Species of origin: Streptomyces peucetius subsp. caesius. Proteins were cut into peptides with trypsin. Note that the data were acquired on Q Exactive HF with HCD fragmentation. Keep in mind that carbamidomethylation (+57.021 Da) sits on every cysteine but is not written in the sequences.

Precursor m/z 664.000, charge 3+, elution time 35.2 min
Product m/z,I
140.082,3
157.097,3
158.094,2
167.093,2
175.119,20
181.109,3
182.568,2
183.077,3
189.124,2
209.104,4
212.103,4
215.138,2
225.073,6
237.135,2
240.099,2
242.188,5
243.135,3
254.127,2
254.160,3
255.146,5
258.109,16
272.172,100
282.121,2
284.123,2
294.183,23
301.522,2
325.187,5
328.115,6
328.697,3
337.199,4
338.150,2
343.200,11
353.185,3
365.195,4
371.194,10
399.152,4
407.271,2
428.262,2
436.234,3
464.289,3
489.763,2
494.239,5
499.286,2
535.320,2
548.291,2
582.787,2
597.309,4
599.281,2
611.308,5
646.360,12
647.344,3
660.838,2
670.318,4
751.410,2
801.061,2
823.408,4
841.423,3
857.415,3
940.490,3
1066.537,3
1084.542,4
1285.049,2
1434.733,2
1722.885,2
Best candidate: GVAHEFTVVSGHVAPDDPR (almost certain, 99%)
Source protein: Uroporphyrinogen-III C-methyltransferase (cobA, A0ABY6I2D4) | Residues: 302-320 | Organism: Streptomyces peucetius | Observed mass: 1988.978 Da | Order not fixed by the main ion series: G1-V2, A3-H4, F6-V8, S10-G11, P15-D17
Fragment annotation:
* 157.097 = b2
* 158.094 = y1-NH3
* 175.119 = y1
* 181.109 = internal AH-CO
* 209.104 = internal AH
* 237.135 = internal HV
* 254.160 = y2-H2O
* 255.146 = y2-NH3
* 272.172 = y2
* 282.121 = internal SGH
* 284.123 = internal APD
* 328.115 = internal PDD
* 337.199 = a4
* 338.150 = internal AHE
* 343.200 = internal VVSG
* 365.195 = b4
* 399.152 = internal APDD
* 494.239 = b5
* 599.281 = y5
* 611.308 = b12^2
* 660.838 = b13^2
* 670.318 = y6
* 823.408 = b8-H2O
* 841.423 = b8
* 940.490 = b9
* 1066.537 = b11-H2O
* 1084.542 = b11